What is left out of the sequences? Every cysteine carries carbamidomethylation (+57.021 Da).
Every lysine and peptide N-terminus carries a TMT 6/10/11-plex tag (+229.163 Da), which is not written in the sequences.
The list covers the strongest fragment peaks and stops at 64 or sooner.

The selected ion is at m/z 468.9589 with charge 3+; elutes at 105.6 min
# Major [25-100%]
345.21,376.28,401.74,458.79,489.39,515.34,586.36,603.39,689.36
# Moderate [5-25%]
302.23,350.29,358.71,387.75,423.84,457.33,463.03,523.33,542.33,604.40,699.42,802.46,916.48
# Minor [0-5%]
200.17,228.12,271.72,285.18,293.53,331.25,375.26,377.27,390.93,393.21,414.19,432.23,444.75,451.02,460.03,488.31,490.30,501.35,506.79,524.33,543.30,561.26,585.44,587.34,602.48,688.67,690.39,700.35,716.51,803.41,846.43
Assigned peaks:
ion	m/z
y1	376.28
y2	489.39
y3	603.39
y3++	302.23
y4	716.51
y4++	358.71
y5++	432.23
b2	414.19
b3	542.33
b4	689.36
b4++	345.21
b5	802.46
b5++	401.74
b6	916.48
b6++	458.79
b7++	515.34
y3-H2O	585.44
y3-NH3	586.36
y4-NH3	699.42
prec-H2O+++	463.03
y1 iso1	377.27
y2 iso1	490.30
b3 iso1	543.30
y3-NH3 iso1	587.34
y3 iso1	604.40
b4 iso1	690.39
y4-NH3 iso1	700.35
b5 iso1	803.41
Plausible peptides:
* SPQFINLK [high, 99%]
Molecular formula: C60[13C]8H111N13[15N]2O16 | Calculated monoisotopic mass: 1403.8542 Da | From protein: PHD finger protein 3 (PHF3, Q92576) | Location: 1642-1649 | Stretches of unproven order: S1-P2

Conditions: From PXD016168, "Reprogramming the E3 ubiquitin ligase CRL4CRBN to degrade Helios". Organism(s): Homo sapiens. Sample conditions: run type: fraction series; strain: Jurkat; material: cells; health: T-cell acute lymphoblastic leukemia cell line; time: 4 hours; tmt channels: vehicle (DMSO) x3, ALV1 1 µM, ALV2 1 µM; fraction: 5. Proteins were digested with trypsin. Mass spectrometer Orbitrap Fusion Lumos, fragmentation CID. Low-resolution MS/MS; allow 0.5 m/z on fragment masses.